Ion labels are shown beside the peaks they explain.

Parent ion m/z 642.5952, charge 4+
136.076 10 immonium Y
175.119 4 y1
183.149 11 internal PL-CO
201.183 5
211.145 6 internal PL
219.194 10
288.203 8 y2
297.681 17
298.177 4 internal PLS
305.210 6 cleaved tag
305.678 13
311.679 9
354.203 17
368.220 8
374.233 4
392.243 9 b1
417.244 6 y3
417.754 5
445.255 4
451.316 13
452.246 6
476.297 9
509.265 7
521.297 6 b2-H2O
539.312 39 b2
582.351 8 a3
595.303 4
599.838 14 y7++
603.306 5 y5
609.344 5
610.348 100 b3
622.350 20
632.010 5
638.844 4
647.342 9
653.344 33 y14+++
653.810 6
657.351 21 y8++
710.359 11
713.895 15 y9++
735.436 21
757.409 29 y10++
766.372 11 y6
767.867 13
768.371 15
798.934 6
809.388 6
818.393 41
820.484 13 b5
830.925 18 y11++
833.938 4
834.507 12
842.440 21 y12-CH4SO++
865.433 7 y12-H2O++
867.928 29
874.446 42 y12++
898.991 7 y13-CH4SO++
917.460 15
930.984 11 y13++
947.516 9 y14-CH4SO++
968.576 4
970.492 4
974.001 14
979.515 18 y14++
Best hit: [+304.2054]-SFAPLSM[+15.9949]SLDK[+304.2054]YADELR - confident, 99%
Modified residues: an iTRAQ 8-plex tag on the N-terminus, oxidation on M7 and an iTRAQ 8-plex tag on K11
Chemical formula: C100[13C]14H183N27[15N]2O35S
Monoisotopic mass: 2566.3562 Da
Protein: fructose-bisphosphate aldolase (PTTT1_LOCUS32960, A0A8J9X6Q1)
Organism: Phaeodactylum tricornutum
Measured neutral mass: 2566.352 Da
Residues the ladder does not order: A13-D14

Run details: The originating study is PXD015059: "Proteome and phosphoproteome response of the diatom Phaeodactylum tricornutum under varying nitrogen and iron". Sample origin: Phaeodactylum tricornutum. Trypsin digestion, iTRAQ 8-plex labelling, fractionation, IMAC phosphopeptide enrichment for phospho runs, LC-MS/MS on LTQ Orbitrap Velos or Velos Pro. Recorded for this sample: material: cells. Digest: trypsin. Spectrometer: LTQ Orbitrap Velos.